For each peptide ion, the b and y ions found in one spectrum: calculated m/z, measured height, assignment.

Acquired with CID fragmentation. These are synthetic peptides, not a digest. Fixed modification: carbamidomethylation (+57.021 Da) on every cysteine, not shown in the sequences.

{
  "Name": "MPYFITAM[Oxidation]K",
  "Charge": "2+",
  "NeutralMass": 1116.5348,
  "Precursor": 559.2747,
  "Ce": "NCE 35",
  "mz_array": [229.101,290.162,294.148,365.185,392.164,445.228,466.233,493.754,539.232,579.317,652.316,726.385,753.364,824.401,889.449,971.437,986.502],
  "intensity_array": [4,1,2,4,23,17,23,100,9,35,8,33,2,2,31,6,27],
  "annotation": ["b2","y5(2+)","y2","y3","b3","y7(2+)","y4","y8(2+)","b4","y5","b5","y6","b6","b7","y7","b8","y8"]
}

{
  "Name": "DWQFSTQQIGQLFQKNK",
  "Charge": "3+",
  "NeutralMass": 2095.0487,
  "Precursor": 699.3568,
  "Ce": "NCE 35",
  "mz_array": [195.129,259.158,261.156,302.114,389.235,389.251,430.172,453.264,481.775,517.309,538.317,577.241,602.346,664.273,664.378,666.375,716.899,760.415,765.320,777.462,833.949,893.379,897.979,905.520,918.457,962.542,975.479,1021.437,1075.626,1134.521,1191.543],
  "intensity_array": [1,1,1,11,1,1,8,1,1,1,1,7,3,4,4,4,5,40,1,1,100,1,94,1,1,1,1,1,1,1,1],
  "annotation": ["y3(2+)","y4(2+)","y2","b2","y6(2+)","y3","b3","y7(2+)","y8(2+)","y4","y9(2+)","b4","y10(2+)","b5","y5","y11(2+)","y12(2+)","y13(2+)","b6","y6","y14(2+)","b7","y15(2+)","y7","b15(2+)","y8","b16(2+)","b8","y9","b9","b10"]
}

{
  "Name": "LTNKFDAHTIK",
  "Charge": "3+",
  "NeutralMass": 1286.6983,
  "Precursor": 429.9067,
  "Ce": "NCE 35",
  "mz_array": [147.113,181.126,215.139,229.142,249.655,260.197,285.174,302.676,329.182,342.687,360.190,361.245,395.708,416.222,457.277,464.238,480.269,498.303,514.762,537.291,569.341,571.304,587.814,604.345,684.367,719.372,790.409,831.436,927.468,959.531,1028.516],
  "intensity_array": [6,1,9,1,9,2,90,1,1,2,2,13,13,7,2,7,10,6,6,89,6,9,100,7,6,38,3,9,1,1,1],
  "annotation": ["y1","y3(2+)","b2","b4(2+)","y4(2+)","y2","y5(2+)","b5(2+)","b3","y6(2+)","b6(2+)","y3","b7(2+)","y7(2+)","b4","b8(2+)","y8(2+)","y4","b9(2+)","y9(2+)","y5","b10(2+)","y10(2+)","b5","y6","b6","b7","y7","b8","y8","b9"]
}

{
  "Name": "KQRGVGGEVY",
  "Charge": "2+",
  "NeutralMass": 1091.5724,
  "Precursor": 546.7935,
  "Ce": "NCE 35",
  "mz_array": [182.081,257.161,281.150,285.180,342.201,406.722,410.192,413.262,418.717,456.257,467.214,470.283,482.746,524.235,569.352,623.304,626.373,680.325,683.395,812.437,836.426,911.506,964.485],
  "intensity_array": [5,1,5,1,2,25,1,2,1,100,1,1,1,4,7,1,2,1,2,12,3,4,8],
  "annotation": ["y1","b2","y2","b5(2+)","b7(2+)","b8(2+)","y3","b3","y8(2+)","b9(2+)","y4","b4","y9(2+)","y5","b5","y6","b6","y7","b7","b8","y8","b9","y9"]
}

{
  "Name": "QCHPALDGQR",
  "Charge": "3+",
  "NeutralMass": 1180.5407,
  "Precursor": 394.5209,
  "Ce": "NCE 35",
  "mz_array": [152.092,175.119,213.581,238.117,262.108,289.096,294.659,297.626,303.178,330.177,354.168,360.199,378.704,411.682,426.155,440.193,447.233,475.226,504.222,523.208,527.248,588.310,594.245,659.347,707.329,756.400,822.356,879.378,893.459],
  "intensity_array": [1,6,1,22,4,47,13,43,4,1,19,39,82,9,26,1,8,100,5,2,11,56,6,2,1,5,1,1,1],
  "annotation": ["y2(2+)","y1","b3(2+)","y4(2+)","b4(2+)","b2","y5(2+)","b5(2+)","y2","y6(2+)","b6(2+)","y3","y7(2+)","b7(2+)","b3","b8(2+)","y8(2+)","y4","b9(2+)","b4","y9(2+)","y5","b5","y6","b6","y7","b7","b8","y8"]
}

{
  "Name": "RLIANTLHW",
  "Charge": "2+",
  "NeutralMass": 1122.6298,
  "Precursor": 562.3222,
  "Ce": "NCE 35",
  "mz_array": [205.097,270.192,284.682,335.206,335.669,342.156,371.188,383.277,391.748,427.730,454.314,455.240,460.277,484.272,556.288,568.357,669.404,670.331,741.368,782.488,854.452,919.547,967.536],
  "intensity_array": [4,1,1,2,1,26,1,3,1,1,1,2,100,1,1,2,8,3,2,93,1,11,1],
  "annotation": ["y1","b2","b5(2+)","b6(2+)","y5(2+)","y2","y6(2+)","b3","b7(2+)","y7(2+)","b4","y3","b8(2+)","y8(2+)","y4","b5","b6","y5","y6","b7","y7","b8","y8"]
}

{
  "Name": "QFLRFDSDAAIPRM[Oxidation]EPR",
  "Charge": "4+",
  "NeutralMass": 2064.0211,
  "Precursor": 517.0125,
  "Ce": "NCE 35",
  "mz_array": [175.119,201.111,235.455,267.806,272.172,273.163,274.628,276.134,305.501,329.180,346.698,352.859,389.218,391.201,401.205,401.214,404.211,420.212,447.727,457.747,493.266,506.600,528.785,540.759,545.319,555.612,559.611,576.278,586.298,597.305,598.626,629.814,646.328,681.346,687.328,692.388,704.351,760.862,801.404,807.415,894.447,895.454,897.436,1080.511,1151.548,1264.632],
  "intensity_array": [7,1,1,1,100,15,1,2,1,1,6,8,1,3,36,36,3,13,7,36,57,6,80,1,1,1,16,7,48,76,19,54,13,1,7,2,1,9,1,1,1,1,1,1,1,1],
  "annotation": ["y1","y3(2+)","y5(3+)","y6(3+)","y2","b4(2+)","y4(2+)","b2","y7(3+)","y8(3+)","b5(2+)","y9(3+)","b3","y10(3+)","y6(2+)","y3","b6(2+)","y11(3+)","b7(2+)","y7(2+)","y8(2+)","b13(3+)","y9(2+)","b9(2+)","b4","b14(3+)","y14(3+)","b10(2+)","y10(2+)","y15(3+)","b15(3+)","y11(2+)","y16(3+)","b12(2+)","y12(2+)","b5","y5","y13(2+)","y6","b6","b7","y15(2+)","b15(2+)","b9","b10","b11"]
}

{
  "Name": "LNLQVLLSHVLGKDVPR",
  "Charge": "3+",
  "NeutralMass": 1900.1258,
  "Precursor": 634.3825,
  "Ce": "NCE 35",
  "mz_array": [186.124,228.134,272.172,307.685,336.195,341.218,371.240,392.737,442.272,469.277,486.267,509.806,510.801,554.317,559.340,568.345,610.859,614.362,644.393,667.401,671.383,681.429,708.440,716.935,765.954,780.965,784.468,794.513,815.488,837.507,864.014,881.545,883.536,894.528,1018.604,1020.595,1107.627,1117.673,1220.711,1230.757,1287.778,1333.795,1530.900],
  "intensity_array": [2,16,2,1,1,12,13,3,3,5,5,3,6,15,19,6,15,4,1,79,9,3,3,98,10,79,5,2,2,100,1,1,2,20,1,1,1,1,1,1,1,1,1],
  "annotation": ["y3(2+)","b2","y2","y5(2+)","y6(2+)","b3","y3","y7(2+)","y8(2+)","b4","y4","b9(2+)","y9(2+)","y10(2+)","b10(2+)","b5","y11(2+)","y5","b12(2+)","y12(2+)","y6","b6","b13(2+)","y13(2+)","b14(2+)","y14(2+)","y7","b7","b15(2+)","y15(2+)","b16(2+)","b8","y8","y16(2+)","b9","y9","y10","b10","y11","b11","b12","y12","b14"]
}

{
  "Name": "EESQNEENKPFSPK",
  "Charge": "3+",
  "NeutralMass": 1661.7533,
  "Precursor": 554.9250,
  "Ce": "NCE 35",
  "mz_array": [166.102,244.166,259.092,288.163,331.198,346.124,352.211,409.232,473.753,474.183,478.266,538.275,544.728,575.319,588.226,595.296,659.325,666.789,702.841,703.414,710.305,758.831,767.363,817.457,846.311,946.499,960.354,1075.542],
  "intensity_array": [1,1,2,4,1,1,6,8,24,24,1,33,2,19,1,100,19,1,31,20,1,1,1,1,1,1,1,1],
  "annotation": ["y3(2+)","y2","b2","y5(2+)","y3","b3","y6(2+)","y7(2+)","y8(2+)","b4","y4","y9(2+)","b9(2+)","y5","b5","y10(2+)","y11(2+)","b11(2+)","y12(2+)","y6","b12(2+)","b13(2+)","y13(2+)","y7","b7","y8","b8","y9"]
}